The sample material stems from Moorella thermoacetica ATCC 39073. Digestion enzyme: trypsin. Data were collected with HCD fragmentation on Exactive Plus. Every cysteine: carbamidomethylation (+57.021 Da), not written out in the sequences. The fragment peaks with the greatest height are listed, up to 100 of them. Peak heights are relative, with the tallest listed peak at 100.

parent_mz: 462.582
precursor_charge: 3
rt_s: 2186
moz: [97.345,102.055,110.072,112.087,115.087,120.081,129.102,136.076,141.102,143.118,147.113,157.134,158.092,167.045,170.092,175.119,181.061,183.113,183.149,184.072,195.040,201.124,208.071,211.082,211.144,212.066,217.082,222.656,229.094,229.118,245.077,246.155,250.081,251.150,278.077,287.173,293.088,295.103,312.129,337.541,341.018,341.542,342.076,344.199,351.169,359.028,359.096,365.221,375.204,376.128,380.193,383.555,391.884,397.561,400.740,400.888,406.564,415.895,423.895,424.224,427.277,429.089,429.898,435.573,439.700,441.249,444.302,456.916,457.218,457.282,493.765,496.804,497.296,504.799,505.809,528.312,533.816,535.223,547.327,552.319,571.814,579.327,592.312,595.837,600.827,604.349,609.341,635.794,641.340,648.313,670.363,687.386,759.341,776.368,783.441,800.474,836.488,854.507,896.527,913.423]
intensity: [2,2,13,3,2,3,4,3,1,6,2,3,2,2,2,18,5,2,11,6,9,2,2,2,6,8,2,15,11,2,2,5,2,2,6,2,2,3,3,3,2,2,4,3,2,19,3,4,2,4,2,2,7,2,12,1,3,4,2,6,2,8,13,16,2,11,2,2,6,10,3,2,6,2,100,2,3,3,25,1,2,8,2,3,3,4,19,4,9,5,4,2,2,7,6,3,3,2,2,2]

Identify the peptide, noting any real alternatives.
NNM(ox)PILNEIRR 0.99

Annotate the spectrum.
E immonium: 102.055
R-NH3 immonium: 112.087
y1-NH3+: 158.092
y1+: 175.119
b2-H2O+: 211.082
b2-NH3+: 212.066
y3++: 222.656
b2+: 229.094
b3-CH4SO+: 312.129
y8+++: 337.541
y5++: 344.199
b3+: 376.128
y6++: 400.740
y3-NH3+: 427.277
prec-CH4SO+++: 441.249
y3+: 444.302
y7++: 457.282
y8-H2O++: 496.804
y8-NH3++: 497.296
y8++: 505.809
y9-CH4SO++: 547.327
y9++: 579.327
y5-NH3+: 670.363
y5+: 687.386
y6-NH3+: 783.441
y6+: 800.474
y7-NH3+: 896.527